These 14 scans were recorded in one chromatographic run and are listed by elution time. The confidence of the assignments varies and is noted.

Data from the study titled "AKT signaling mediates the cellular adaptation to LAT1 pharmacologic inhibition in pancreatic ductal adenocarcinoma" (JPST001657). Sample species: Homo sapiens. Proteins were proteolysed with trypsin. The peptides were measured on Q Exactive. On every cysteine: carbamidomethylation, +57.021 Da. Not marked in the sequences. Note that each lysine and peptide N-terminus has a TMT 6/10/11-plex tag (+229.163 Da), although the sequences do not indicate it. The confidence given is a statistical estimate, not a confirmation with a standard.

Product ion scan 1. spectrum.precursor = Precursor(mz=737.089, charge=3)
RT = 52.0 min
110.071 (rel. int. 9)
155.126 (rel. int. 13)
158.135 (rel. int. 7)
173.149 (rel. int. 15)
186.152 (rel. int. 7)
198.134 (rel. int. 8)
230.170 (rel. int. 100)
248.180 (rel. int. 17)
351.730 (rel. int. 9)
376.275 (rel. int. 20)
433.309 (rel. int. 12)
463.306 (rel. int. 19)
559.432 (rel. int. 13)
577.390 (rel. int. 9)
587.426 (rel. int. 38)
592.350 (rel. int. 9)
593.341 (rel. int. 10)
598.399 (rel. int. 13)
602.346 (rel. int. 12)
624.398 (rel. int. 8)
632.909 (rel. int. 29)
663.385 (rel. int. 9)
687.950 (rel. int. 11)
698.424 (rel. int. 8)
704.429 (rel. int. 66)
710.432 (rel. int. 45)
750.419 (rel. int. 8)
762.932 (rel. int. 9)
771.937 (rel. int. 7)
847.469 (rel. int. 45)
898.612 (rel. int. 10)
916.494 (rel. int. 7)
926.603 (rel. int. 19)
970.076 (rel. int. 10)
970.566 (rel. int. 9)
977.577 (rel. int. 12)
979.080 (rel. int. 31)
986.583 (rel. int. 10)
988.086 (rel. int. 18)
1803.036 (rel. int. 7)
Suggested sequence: KPLEIRS[Phospho]PSAESK
Confidence in the match: 0.99
Bond coverage: 9 of 12; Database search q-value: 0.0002
Fragment matches:
- y_1, 376.275
- y_2, 463.306
- y_3, 592.350
- y_4, 663.385
- y_5, 750.419
- y_6, 847.469
- b_1, 587.426
- b_4, 926.603
- b_6++, 598.399
- y_7-H3PO4, 916.494
- y_9-H3PO4++, 593.341
- y_12-H3PO4++, 762.932
- b_7-H3PO4++, 632.909
- a_1, 559.432
- a_4, 898.612
- precursor-H3PO4+++, 704.429
- tag ion, 230.170

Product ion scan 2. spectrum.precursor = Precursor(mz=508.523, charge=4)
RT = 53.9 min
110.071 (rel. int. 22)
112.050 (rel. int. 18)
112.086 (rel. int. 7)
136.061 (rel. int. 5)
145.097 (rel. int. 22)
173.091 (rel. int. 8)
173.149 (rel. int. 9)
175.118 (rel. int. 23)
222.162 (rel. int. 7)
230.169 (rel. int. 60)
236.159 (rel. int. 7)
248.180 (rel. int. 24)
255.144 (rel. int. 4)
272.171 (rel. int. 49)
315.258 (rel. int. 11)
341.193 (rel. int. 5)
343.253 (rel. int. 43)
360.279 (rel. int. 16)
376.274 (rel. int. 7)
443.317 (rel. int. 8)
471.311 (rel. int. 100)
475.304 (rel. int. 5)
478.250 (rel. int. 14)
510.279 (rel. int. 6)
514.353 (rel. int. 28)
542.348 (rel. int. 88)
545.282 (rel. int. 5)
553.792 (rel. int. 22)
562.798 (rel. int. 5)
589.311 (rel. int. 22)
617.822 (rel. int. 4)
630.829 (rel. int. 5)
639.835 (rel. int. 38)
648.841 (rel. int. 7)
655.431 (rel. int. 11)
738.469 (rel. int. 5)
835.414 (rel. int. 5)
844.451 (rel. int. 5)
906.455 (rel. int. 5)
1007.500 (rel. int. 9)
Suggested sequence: LQAITASSANLRHS[Phospho]PR
Confidence in the match: 0.98
Bond coverage: 6 of 15
Fragment matches:
- y_1, 175.118
- y_2, 272.171
- b_1, 343.253
- b_2, 471.311
- b_3, 542.348
- b_4, 655.431
- y_2-NH3, 255.144
- y_3-H3PO4, 341.193
- y_4-H3PO4, 478.250
- y_9-H3PO4++, 510.279
- y_10-H3PO4++, 553.792
- y_11-H3PO4++, 589.311
- y_12-H3PO4++, 639.835
- b_5-H2O, 738.469
- a_1, 315.258
- a_2, 443.317
- a_3, 514.353
- int. TA-CO, 145.097
- int. TA, 173.091
- imm(H), 110.071
- imm(R-NH3), 112.086
- tag ion, 230.169

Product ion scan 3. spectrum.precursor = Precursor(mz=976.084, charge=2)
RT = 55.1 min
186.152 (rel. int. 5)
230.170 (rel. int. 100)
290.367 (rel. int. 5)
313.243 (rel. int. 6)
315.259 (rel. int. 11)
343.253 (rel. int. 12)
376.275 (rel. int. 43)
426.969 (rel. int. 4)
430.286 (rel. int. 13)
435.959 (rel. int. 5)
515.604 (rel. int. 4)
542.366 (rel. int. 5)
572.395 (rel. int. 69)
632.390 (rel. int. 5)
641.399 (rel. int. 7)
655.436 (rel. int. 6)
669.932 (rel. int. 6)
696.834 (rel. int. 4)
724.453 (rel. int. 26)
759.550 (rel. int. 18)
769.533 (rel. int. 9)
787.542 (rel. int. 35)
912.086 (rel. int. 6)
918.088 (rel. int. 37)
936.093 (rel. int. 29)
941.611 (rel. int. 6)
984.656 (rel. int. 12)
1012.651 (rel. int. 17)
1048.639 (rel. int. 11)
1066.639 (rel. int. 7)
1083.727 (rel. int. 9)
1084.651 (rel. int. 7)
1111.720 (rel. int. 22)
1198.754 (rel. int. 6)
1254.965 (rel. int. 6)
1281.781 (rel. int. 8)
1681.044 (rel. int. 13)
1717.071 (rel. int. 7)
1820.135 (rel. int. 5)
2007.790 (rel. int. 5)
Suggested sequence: ISKPGAVST[Phospho]PVK
Confidence in the match: 0.99
Bond coverage: 9 of 11; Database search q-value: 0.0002
Fragment matches:
- y_1, 376.275
- y_3, 572.395
- b_1, 343.253
- b_2, 430.286
- b_3, 787.542
- b_5, 941.611
- b_6, 1012.651
- b_7, 1111.720
- b_8, 1198.754
- y_4-H3PO4, 655.436
- y_9-H3PO4, 1066.639
- b_3-H2O, 769.533
- b_9-H3PO4, 1281.781
- b_9-H3PO4++, 641.399
- a_1, 315.259
- a_3, 759.550
- a_6, 984.656
- a_7, 1083.727
- tag ion, 230.170

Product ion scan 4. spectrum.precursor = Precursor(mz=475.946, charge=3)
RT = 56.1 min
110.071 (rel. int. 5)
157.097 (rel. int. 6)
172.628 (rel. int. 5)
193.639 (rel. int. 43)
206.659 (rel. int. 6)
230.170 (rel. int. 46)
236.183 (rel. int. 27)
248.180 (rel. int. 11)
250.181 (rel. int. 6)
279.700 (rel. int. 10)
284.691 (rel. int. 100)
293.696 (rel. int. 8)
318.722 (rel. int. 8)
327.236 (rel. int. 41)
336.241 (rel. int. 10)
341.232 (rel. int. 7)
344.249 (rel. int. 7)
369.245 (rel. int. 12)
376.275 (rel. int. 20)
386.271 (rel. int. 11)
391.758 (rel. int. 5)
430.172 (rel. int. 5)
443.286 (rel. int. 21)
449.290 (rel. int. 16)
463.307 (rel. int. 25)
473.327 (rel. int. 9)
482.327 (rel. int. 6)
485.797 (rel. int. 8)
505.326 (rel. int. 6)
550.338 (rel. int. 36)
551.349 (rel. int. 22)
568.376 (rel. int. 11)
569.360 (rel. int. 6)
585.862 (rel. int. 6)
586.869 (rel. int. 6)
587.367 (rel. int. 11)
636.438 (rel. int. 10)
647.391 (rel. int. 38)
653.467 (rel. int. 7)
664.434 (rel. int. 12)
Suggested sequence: RLS[Phospho]LPSSK
Confidence in the match: 0.99
Bond coverage: 6 of 7
Fragment matches:
- y_1, 376.275
- y_2, 463.307
- y_3, 550.338
- y_4, 647.391
- b_1, 386.271
- b_1++, 193.639
- b_2++, 250.181
- b_2-NH3, 482.327
- b_3-H3PO4, 568.376
- b_3-H3PO4++, 284.691
- b_4-H3PO4++, 341.232
- precursor-H3PO4+++, 443.286
- tag ion, 230.170

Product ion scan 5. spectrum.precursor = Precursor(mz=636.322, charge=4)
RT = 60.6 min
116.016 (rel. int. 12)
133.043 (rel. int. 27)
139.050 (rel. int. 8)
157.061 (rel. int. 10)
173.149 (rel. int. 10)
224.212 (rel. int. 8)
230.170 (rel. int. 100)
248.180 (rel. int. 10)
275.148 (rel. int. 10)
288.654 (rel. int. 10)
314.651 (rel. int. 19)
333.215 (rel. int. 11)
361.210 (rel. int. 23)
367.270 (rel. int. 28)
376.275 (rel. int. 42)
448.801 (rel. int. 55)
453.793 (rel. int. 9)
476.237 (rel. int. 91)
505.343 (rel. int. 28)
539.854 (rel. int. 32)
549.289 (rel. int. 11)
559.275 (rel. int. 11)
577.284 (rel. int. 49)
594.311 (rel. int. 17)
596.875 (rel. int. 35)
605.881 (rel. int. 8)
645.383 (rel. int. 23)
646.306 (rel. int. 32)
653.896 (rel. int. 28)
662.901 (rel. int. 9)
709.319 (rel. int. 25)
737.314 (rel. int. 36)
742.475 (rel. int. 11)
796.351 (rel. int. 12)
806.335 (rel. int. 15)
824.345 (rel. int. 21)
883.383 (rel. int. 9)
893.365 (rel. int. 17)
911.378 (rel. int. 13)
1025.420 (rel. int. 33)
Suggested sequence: MDTCSSNLNNS[Phospho]IYKK
Confidence in the match: 0.99
Bond coverage: 11 of 14; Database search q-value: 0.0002
Fragment matches:
- y_1, 376.275
- y_2++, 367.270
- y_3++, 448.801
- y_4++, 505.343
- b_1, 361.210
- b_2, 476.237
- b_3, 577.284
- b_4, 737.314
- b_5, 824.345
- b_6, 911.378
- b_7, 1025.420
- y_5-H3PO4++, 539.854
- y_6-H3PO4++, 596.875
- y_7-H3PO4++, 653.896
- b_3-H2O, 559.275
- b_5-H2O, 806.335
- b_6-H2O, 893.365
- a_1, 333.215
- a_3, 549.289
- a_4, 709.319
- a_5, 796.351
- a_6, 883.383
- imm(C(cam)), 133.043
- tag ion, 230.170

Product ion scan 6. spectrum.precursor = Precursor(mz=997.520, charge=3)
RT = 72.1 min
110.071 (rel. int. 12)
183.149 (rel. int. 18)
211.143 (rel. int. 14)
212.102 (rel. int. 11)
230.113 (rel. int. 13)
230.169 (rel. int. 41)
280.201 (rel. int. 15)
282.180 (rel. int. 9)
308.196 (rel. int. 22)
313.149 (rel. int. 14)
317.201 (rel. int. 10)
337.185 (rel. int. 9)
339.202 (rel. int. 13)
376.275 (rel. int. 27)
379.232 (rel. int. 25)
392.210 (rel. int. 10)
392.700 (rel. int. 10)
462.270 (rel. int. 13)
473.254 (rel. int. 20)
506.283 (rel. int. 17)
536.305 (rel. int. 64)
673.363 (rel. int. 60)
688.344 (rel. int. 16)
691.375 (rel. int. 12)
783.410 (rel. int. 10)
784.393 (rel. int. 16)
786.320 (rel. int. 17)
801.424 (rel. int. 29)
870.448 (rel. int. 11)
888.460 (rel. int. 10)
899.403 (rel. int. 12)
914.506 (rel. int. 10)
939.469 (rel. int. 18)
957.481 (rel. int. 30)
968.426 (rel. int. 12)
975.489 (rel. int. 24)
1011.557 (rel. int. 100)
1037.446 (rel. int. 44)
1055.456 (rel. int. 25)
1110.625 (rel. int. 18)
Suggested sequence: SSS[Phospho]GTGLSSPPLATQTVVPLQHCK
Confidence in the match: 0.45
Could also be: SS[Phospho]SGTGLSSPPLATQTVVPLQHCK - 0.35; SSSGT[Phospho]GLSSPPLATQTVVPLQHCK - 0.15
Same sequence; the site is what is uncertain.
Fragment matches (top candidate):
- y_1, 376.275
- y_2, 536.305
- y_3, 673.363
- y_3++, 337.185
- y_4, 801.424
- y_5, 914.506
- y_6, 1011.557
- y_6++, 506.283
- y_7, 1110.625
- b_1, 317.201
- b_6, 786.320
- b_7, 899.403
- y_4-H2O, 783.410
- y_4-NH3, 784.393
- y_4-NH3++, 392.700
- b_3-H3PO4, 473.254
- b_6-H3PO4, 688.344
- b_8-H3PO4, 888.460
- b_8-H2O, 968.426
- b_9-H3PO4, 975.489
- b_9-H2O, 1055.456
- int. PL-CO, 183.149
- int. PL, 211.143
- int. TQ-H2O, 212.102
- int. TQ, 230.113
- int. PLA, 282.180
- int. PPL, 308.196
- int. PLQ, 339.202
- int. PPLA, 379.232
- imm(H), 110.071
- tag ion, 230.169

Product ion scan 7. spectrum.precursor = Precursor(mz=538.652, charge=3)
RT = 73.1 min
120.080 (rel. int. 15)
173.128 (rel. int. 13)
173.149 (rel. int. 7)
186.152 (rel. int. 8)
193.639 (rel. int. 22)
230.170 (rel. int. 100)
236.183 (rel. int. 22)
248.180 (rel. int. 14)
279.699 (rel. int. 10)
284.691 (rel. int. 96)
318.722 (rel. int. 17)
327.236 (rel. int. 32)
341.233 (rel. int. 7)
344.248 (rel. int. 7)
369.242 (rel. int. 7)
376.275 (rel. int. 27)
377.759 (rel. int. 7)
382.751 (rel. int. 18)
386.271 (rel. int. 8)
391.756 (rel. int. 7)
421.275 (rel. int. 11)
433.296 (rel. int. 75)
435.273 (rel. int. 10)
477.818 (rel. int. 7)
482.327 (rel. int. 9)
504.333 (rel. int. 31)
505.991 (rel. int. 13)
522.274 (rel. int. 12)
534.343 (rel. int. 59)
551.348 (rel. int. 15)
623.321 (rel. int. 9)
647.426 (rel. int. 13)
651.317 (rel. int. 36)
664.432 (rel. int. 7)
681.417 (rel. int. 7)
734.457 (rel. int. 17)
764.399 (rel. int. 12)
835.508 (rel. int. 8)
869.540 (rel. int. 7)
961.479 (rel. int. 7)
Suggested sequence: RLS[Phospho]ITSLTGK
Confidence in the match: 0.99
Bond coverage: 7 of 9
Fragment matches:
- y_1, 376.275
- y_2, 433.296
- y_3, 534.343
- y_4, 647.426
- y_5, 734.457
- y_6, 835.508
- b_1, 386.271
- b_1++, 193.639
- b_2-NH3, 482.327
- b_3-H3PO4++, 284.691
- b_4-H3PO4++, 341.233
- b_5-H3PO4++, 391.756
- b_6-H3PO4, 869.540
- b_6-H3PO4++, 435.273
- precursor-H3PO4+++, 505.991
- tag ion, 230.170

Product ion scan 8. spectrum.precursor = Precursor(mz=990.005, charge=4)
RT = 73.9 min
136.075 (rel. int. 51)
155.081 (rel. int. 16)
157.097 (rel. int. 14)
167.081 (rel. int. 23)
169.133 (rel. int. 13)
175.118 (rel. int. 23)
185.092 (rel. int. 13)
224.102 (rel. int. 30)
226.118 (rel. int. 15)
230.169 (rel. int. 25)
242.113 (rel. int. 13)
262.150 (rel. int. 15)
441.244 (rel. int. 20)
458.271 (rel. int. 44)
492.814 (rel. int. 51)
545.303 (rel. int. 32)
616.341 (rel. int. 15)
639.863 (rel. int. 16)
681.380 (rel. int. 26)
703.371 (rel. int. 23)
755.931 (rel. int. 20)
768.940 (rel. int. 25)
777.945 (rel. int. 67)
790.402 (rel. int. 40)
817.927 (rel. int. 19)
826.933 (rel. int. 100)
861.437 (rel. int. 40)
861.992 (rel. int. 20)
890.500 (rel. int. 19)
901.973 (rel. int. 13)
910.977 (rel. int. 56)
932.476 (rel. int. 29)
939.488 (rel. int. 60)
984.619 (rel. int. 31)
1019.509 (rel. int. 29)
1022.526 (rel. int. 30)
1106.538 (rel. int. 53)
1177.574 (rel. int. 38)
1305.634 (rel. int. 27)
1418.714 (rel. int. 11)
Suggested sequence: INKTS[Phospho]PVTASDPAGPSYAAATLQASSAASSASPVSR
Confidence in the match: 0.85
Could also be: INKT[Phospho]SPVTASDPAGPSYAAATLQASSAASSASPVSR - 0.15
Same sequence; the site is what is uncertain.
Bond coverage: 18 of 35
Fragment matches (top candidate):
- y_1, 175.118
- y_2, 262.150
- y_4, 458.271
- y_5, 545.303
- y_6, 616.341
- y_7, 703.371
- y_8, 790.402
- y_9, 861.437
- y_10, 932.476
- y_11, 1019.509
- y_12, 1106.538
- y_13, 1177.574
- y_14, 1305.634
- y_15, 1418.714
- b_7++, 639.863
- b_11++, 826.933
- b_13++, 910.977
- b_14++, 939.488
- y_4-NH3, 441.244
- b_5-H3PO4, 984.619
- b_5-H3PO4++, 492.814
- b_8-H2O++, 681.380
- b_11-H3PO4++, 777.945
- b_11-H2O++, 817.927
- b_13-H3PO4++, 861.992
- b_13-H2O++, 901.973
- b_14-H3PO4++, 890.500
- b_16-H2O++, 1022.526
- int. GP, 155.081
- int. PS-CO, 157.097
- int. PS-H2O, 167.081
- int. PS, 185.092
- int. GPS-H2O, 224.102
- int. PAG, 226.118
- int. GPS, 242.113
- imm(Y), 136.075
- tag ion, 230.169

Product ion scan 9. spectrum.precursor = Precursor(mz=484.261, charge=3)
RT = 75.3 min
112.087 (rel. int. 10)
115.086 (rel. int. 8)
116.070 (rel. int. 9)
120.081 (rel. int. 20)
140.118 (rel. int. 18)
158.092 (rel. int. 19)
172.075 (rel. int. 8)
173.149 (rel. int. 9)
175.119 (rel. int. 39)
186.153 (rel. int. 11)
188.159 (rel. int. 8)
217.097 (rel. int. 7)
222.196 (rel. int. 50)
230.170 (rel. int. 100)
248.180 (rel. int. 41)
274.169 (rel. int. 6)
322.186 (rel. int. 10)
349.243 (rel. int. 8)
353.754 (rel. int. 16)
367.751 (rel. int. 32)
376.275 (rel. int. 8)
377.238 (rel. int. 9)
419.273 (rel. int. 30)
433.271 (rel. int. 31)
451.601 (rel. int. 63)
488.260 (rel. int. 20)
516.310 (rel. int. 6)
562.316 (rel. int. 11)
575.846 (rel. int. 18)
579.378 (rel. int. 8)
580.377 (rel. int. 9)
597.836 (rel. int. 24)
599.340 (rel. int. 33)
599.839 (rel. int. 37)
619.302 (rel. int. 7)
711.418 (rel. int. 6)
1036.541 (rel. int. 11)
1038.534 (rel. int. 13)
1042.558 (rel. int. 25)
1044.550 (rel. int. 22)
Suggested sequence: FKMPS[Phospho]FR
Confidence in the match: 0.99
Bond coverage: 5 of 6; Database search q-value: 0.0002
Fragment matches:
- y_1, 175.119
- y_2, 322.186
- b_1, 377.238
- b_2++, 367.751
- b_3++, 433.271
- y_1-NH3, 158.092
- y_4-H3PO4, 488.260
- y_5-H3PO4, 619.302
- b_5-H3PO4++, 516.310
- a_1, 349.243
- precursor-H3PO4+++, 451.601
- imm(R-NH3), 112.087
- imm(F), 120.081
- tag ion, 230.170

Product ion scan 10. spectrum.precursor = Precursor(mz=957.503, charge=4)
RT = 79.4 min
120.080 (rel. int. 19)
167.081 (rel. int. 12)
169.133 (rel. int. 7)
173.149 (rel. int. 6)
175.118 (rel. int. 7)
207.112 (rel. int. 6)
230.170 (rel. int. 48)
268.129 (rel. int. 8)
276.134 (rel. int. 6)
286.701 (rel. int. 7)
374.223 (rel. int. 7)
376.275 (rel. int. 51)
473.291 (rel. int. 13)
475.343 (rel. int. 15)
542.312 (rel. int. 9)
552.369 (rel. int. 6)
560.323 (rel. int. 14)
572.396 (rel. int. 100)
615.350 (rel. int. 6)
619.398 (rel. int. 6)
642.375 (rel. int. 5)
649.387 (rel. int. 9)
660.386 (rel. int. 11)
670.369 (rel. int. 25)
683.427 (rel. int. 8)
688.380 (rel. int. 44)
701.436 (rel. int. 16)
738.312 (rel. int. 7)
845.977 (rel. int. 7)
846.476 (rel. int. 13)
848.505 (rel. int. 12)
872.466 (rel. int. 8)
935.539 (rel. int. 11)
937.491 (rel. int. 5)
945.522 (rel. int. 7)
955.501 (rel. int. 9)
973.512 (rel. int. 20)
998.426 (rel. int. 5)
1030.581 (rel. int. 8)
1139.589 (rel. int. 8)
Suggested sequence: GSVSQPSTPS[Phospho]PPKPTGIFQTSANSSFEPVK
Confidence in the match: 0.85
Could also be: something unlisted - 0.15
Bond coverage: 12 of 29
Fragment matches:
- y_1, 376.275
- y_2, 475.343
- y_3, 572.396
- y_3++, 286.701
- y_4, 701.436
- y_5, 848.505
- y_6, 935.539
- b_2, 374.223
- b_3, 473.291
- b_4, 560.323
- b_5, 688.380
- b_7, 872.466
- b_8, 973.512
- y_4-H2O, 683.427
- b_4-H2O, 542.312
- b_5-H2O, 670.369
- b_8-H2O, 955.501
- b_10-H3PO4, 1139.589
- b_13-H3PO4++, 845.977
- a_5, 660.386
- a_8, 945.522
- int. FQ, 276.134
- int. PPK, 552.369
- imm(F), 120.080
- tag ion, 230.170
- b_13-H3PO4++ isotope, 846.476

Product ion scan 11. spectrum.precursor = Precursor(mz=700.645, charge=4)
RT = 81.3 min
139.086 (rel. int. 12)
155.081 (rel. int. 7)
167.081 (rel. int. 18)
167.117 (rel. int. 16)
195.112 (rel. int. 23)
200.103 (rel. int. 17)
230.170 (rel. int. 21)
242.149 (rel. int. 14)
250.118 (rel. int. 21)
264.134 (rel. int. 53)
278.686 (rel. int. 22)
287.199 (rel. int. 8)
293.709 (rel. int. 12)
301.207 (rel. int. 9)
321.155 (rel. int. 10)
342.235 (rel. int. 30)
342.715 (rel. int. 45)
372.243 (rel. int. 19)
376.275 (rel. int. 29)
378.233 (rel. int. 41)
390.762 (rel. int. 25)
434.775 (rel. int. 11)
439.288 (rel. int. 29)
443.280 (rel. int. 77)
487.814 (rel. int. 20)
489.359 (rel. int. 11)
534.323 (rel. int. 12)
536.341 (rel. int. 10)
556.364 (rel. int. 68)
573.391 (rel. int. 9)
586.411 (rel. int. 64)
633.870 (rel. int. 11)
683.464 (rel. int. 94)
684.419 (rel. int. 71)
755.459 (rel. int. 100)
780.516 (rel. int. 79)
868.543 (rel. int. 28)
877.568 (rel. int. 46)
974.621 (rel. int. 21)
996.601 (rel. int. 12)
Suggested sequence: AAALQALQAQAPTS[Phospho]PPPPPPPLK
Confidence in the match: 0.80
Could also be: AAALQALQAQAPT[Phospho]SPPPPPPPLK - 0.15
Same sequence; the site is what is uncertain.
Fragment matches (top candidate):
- y_1, 376.275
- y_2, 489.359
- y_3, 586.411
- y_3++, 293.709
- y_4, 683.464
- y_4++, 342.235
- y_5, 780.516
- y_5++, 390.762
- y_6, 877.568
- y_6++, 439.288
- y_7, 974.621
- y_7++, 487.814
- y_8++, 536.341
- b_1, 301.207
- b_2, 372.243
- b_3, 443.280
- b_4, 556.364
- b_5, 684.419
- b_6, 755.459
- b_7, 868.543
- b_8, 996.601
- int. PP-CO, 167.117
- int. PP, 195.112
- int. QA, 200.103
- int. LQ, 242.149
- tag ion, 230.170

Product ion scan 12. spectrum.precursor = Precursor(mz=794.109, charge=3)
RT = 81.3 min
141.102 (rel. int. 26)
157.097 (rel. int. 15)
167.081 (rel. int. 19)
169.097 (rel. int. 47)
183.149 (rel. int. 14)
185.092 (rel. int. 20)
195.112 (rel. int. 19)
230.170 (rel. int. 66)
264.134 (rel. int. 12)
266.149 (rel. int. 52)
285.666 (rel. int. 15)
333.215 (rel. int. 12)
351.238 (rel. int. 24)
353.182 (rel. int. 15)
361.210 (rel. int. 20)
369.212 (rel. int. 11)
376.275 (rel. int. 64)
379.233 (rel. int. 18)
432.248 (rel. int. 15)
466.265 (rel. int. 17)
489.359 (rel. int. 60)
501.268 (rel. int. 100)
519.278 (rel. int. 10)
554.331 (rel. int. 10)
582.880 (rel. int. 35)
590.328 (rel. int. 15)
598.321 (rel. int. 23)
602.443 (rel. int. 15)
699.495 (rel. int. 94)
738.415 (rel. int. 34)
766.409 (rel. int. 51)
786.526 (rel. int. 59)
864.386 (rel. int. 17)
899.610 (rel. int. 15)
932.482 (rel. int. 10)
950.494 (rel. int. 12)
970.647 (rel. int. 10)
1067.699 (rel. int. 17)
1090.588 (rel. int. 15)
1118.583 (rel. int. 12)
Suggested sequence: MAS[Phospho]PPAPSPAPPAISPIIK
Confidence in the match: 0.99
Bond coverage: 12 of 18; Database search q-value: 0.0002
Fragment matches:
- y_1, 376.275
- y_2, 489.359
- y_3, 602.443
- y_4, 699.495
- y_5, 786.526
- y_6, 899.610
- y_7, 970.647
- y_8, 1067.699
- y_9++, 582.880
- b_1, 361.210
- b_2, 432.248
- b_6, 864.386
- b_3-H3PO4, 501.268
- b_4-H3PO4, 598.321
- b_6-H3PO4, 766.409
- b_8-H3PO4, 950.494
- b_10-H3PO4, 1118.583
- a_1, 333.215
- int. PA-CO, 141.102
- int. PS-CO, 157.097
- int. PS-H2O, 167.081
- int. PA, 169.097
- int. PS, 185.092
- int. PP, 195.112
- int. PPA, 266.149
- int. PAPS, 353.182
- int. PAIS, 369.212
- int. PPAI, 379.233
- int. PPAIS, 466.265
- tag ion, 230.170

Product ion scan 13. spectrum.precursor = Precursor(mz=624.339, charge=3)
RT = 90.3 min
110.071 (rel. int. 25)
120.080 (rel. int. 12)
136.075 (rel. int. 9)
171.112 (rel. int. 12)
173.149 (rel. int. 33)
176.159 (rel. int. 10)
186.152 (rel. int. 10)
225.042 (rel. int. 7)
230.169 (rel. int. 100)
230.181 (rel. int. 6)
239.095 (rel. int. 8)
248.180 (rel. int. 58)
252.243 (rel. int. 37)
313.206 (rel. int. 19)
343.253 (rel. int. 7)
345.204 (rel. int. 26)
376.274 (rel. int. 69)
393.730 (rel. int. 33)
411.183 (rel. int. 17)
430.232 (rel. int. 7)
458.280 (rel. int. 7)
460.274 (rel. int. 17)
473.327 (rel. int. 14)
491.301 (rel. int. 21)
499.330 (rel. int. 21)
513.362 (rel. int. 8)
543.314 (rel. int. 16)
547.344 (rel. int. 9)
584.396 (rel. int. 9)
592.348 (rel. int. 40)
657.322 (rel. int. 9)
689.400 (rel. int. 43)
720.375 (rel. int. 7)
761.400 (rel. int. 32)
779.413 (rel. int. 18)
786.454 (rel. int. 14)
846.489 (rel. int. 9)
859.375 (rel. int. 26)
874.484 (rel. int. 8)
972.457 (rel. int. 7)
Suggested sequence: T[Phospho]FVSDLLPPTDK
Confidence in the match: 0.99
Bond coverage: 9 of 11; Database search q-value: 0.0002
Fragment matches:
- y_1, 376.274
- y_2, 491.301
- y_3, 592.348
- y_4, 689.400
- y_4++, 345.204
- y_5, 786.454
- y_5++, 393.730
- b_1, 411.183
- b_3, 657.322
- b_5, 859.375
- b_6, 972.457
- b_2-H3PO4, 460.274
- b_5-H3PO4, 761.400
- b_6-H3PO4, 874.484
- imm(F), 120.080
- tag ion, 230.169

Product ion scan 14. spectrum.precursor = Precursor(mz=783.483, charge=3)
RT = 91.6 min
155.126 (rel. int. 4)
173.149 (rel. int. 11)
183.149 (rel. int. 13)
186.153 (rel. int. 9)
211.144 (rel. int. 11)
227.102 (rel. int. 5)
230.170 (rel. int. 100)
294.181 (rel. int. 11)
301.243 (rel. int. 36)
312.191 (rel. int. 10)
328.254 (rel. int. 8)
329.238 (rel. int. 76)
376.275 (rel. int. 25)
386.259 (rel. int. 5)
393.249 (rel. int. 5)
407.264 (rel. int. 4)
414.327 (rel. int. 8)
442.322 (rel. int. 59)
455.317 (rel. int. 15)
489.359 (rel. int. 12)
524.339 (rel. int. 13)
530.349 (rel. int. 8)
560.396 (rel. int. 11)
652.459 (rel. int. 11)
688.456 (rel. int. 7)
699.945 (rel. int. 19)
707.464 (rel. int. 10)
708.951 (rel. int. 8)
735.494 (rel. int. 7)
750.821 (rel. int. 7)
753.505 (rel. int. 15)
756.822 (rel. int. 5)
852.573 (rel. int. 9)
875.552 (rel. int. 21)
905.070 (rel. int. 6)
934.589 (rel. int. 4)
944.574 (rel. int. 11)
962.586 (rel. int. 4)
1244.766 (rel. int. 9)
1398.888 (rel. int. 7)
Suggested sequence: VLPITVPKS[Phospho]PAFALK
Confidence in the match: 0.99
Bond coverage: 10 of 14
Fragment matches:
- y_1, 376.275
- y_2, 489.359
- y_3, 560.396
- y_4, 707.464
- y_6, 875.552
- b_1, 329.238
- b_2, 442.322
- b_4, 652.459
- b_5, 753.505
- b_6, 852.573
- y_7-H3PO4, 944.574
- y_9-H3PO4, 1398.888
- y_9-H3PO4++, 699.945
- y_13-H3PO4++, 905.070
- b_5-H2O, 735.494
- b_9-H3PO4++, 688.456
- a_1, 301.243
- a_2, 414.327
- precursor-H3PO4+++, 750.821
- int. LP-CO, 183.149
- int. LP, 211.144
- int. PIT-H2O, 294.181
- int. PIT, 312.191
- int. PK, 455.317
- tag ion, 230.170